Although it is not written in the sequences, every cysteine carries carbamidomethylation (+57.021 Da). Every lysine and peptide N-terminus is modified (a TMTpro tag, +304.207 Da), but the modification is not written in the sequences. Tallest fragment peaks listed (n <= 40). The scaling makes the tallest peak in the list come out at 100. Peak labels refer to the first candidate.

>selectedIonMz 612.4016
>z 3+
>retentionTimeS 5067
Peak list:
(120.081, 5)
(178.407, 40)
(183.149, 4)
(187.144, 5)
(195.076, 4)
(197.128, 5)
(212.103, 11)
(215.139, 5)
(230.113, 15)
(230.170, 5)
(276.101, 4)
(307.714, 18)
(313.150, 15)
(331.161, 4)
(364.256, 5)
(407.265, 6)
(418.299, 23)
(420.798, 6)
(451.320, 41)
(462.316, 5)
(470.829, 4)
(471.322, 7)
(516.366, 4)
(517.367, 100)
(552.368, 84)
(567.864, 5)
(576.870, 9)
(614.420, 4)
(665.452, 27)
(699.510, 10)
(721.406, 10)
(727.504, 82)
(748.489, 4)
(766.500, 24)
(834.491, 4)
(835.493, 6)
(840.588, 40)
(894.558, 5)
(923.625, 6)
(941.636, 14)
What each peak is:
  451.320 y1 +K
  552.368 y2 +T
  665.452 y3 +L
  766.500 y4 +T
  894.558 y5 +Q
  418.299 b1 +L
  517.367 b2 +V
  614.420 b3 +P
  727.504 b4 +I
  840.588 b5 +L
  941.636 b6 +T
  748.489 y4-H2O
  923.625 b6-H2O
  699.510 a4
  187.144 internal-LT-CO
  197.128 internal-VP
  212.103 internal-TQ-H2O
  215.139 internal-LT
  230.113 internal-TQ
  313.150 internal-TQT-H2O
  331.161 internal-TQT
Interpretation: LVPILTQTLTK
Reliability: confident, 99%
Intensity explained: 78%
Bonds covered: 10 of 10
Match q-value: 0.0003
Source protein: Importin subunit beta-1 (KPNB1, Q14974)
Location: 322-332
Protein's organism: Homo sapiens
Termini: one end was not made by the enzyme
Residues whose order the peaks leave open: none

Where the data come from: Sample origin: Homo sapiens. Digestion: trypsin. Recorded with HCD fragmentation (instrument: Orbitrap Fusion Lumos).